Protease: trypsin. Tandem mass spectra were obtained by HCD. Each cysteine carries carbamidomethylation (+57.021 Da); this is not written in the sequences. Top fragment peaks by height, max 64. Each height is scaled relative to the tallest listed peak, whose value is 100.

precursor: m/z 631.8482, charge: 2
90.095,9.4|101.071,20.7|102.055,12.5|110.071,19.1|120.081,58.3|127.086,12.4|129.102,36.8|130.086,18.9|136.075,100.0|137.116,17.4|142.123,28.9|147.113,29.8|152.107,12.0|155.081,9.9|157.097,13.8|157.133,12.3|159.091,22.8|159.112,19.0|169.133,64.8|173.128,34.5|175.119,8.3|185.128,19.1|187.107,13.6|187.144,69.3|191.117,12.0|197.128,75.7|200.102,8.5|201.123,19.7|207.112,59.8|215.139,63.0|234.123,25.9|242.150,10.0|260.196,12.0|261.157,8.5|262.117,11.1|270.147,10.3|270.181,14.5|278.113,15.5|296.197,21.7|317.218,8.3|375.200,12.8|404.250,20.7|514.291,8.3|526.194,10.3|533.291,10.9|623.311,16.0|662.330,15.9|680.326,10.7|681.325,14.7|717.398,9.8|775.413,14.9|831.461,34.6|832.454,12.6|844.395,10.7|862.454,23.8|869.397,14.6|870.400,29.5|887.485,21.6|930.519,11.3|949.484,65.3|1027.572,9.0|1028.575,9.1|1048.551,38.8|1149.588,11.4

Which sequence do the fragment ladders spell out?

The precursor sits at m/z 631.8482 with charge 2+, so the neutral mass is 1261.682 Da.

Start at 19.018 (water plus a proton) and follow the y series from the C-terminus:
y1 147.113: +128.095 = K
y2 260.196: +113.083 = L/I
y3 317.218: +57.022 = G
y4 404.250: +87.032 = S
y5 533.291: +129.041 = E
y6 662.330: +129.039 = a gap consistent with E
y7 775.413: +113.083 = L/I
y8 862.454: +87.041 = S
y9 949.484: +87.030 = S
y10 1048.551: +99.067 = V
y11 1149.588: +101.037 = T
MH+ minus the last y ion: 113.10 = L/I

Result: LTVSSL<129.039>ESGLK, incomplete where a mass is shown. L = Leu or Ile.

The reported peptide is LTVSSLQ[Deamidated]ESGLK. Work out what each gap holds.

129.039 = Q[Deamidated] (calculated 129.043)
The peptide's calculated mass is 1261.677 Da.

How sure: secure, 99%
Peak annotations: 147.11: y1, 260.20: y2, 317.22: y3, 404.25: y4, 533.29: y5, 662.33: y6, 775.41: y7, 862.45: y8, 949.48: y9, 1048.55: y10, 1149.59: y11, 215.14: b2, 129.10: y1-H2O, 130.09: y1-NH3, 197.13: b2-H2O, 296.20: b3-H2O, 187.14: a2, 102.06: imm. E